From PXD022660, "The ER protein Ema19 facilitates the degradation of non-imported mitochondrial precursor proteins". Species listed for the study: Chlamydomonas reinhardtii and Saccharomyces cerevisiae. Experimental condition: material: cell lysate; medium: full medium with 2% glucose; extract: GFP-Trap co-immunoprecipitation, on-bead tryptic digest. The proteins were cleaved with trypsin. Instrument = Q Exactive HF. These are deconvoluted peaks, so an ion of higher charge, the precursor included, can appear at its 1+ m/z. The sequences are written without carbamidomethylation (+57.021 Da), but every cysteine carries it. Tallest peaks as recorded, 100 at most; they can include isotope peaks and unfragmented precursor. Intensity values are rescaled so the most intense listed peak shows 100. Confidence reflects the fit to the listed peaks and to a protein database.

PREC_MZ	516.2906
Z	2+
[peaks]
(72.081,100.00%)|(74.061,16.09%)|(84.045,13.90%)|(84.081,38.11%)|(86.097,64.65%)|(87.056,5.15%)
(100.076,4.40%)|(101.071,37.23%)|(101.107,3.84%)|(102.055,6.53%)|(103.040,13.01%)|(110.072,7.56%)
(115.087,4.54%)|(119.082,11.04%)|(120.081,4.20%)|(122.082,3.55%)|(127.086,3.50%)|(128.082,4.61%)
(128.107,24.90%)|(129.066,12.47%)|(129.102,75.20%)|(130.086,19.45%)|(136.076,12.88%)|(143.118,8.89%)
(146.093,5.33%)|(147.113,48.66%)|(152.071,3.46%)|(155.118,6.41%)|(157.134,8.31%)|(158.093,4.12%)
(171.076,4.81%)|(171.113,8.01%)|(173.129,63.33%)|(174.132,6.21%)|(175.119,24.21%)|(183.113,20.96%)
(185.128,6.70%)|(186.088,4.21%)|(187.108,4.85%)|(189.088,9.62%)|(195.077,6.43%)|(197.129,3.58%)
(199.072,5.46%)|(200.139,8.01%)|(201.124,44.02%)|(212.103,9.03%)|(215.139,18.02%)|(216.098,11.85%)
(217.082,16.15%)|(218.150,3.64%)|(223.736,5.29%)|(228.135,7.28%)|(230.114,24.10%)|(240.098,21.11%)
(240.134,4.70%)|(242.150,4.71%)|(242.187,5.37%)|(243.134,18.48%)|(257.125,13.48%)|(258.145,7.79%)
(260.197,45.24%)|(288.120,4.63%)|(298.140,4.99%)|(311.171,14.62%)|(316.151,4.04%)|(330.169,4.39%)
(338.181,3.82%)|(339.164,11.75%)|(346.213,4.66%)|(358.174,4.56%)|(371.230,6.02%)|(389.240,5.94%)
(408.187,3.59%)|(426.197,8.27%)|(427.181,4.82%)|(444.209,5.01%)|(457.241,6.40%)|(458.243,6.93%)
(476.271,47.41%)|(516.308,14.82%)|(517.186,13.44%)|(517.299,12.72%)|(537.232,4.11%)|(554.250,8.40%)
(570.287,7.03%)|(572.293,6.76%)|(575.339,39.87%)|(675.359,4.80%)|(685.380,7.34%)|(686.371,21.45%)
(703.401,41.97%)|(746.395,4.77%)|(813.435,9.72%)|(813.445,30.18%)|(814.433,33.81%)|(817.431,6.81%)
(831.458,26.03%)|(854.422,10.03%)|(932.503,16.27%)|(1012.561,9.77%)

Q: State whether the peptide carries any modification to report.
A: No.

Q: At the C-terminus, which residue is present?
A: The residue is lysine (K).

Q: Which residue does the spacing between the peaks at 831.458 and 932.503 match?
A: Gap 101.045: threonine (T), residue mass 101.048.

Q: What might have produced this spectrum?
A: VTQQVSELK (prob. 99%)

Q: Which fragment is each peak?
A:
* 72.081 = imm V
* 74.061 = imm T
* 84.045 = imm E-H2O
* 84.081 = imm K-NH3
* 86.097 = imm L/I
* 101.071 = imm Q
* 101.107 = imm K
* 102.055 = imm E
* 129.102 = y1-H2O
* 130.086 = y1-NH3
* 147.113 = y1
* 173.129 = a2
* 174.132 = a2 isotope
* 183.113 = b2-H2O
* 187.108 = int VS
* 189.088 = int SE-CO
* 199.072 = int SE-H2O
* 200.139 = int QV-CO
* 201.124 = b2
* 212.103 = int TQ-H2O
* 215.139 = int EL-CO
* 217.082 = int SE
* 228.135 = int QV
* 230.114 = int TQ
* 242.187 = y2-H2O
* 243.134 = int EL
* 257.125 = int QQ
* 260.197 = y2
* 298.140 = int VSE-H2O
* 311.171 = b3-H2O
* 316.151 = int VSE
* 330.169 = int SEL
* 358.174 = int TQQ
* 371.230 = y3-H2O
* 389.240 = y3
* 444.209 = int QVSE
* 457.241 = b4
* 458.243 = y8-NH3 2+
* 476.271 = y4
* 575.339 = y5
* 686.371 = y6-NH3
* 703.401 = y6
* 813.445 = y7-H2O
* 814.433 = y7-NH3
* 831.458 = y7
* 932.503 = y8

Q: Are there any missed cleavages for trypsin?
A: Zero missed sites.

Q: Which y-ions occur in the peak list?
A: y1, y2, y3, y4, y5, y6, y7 and y8.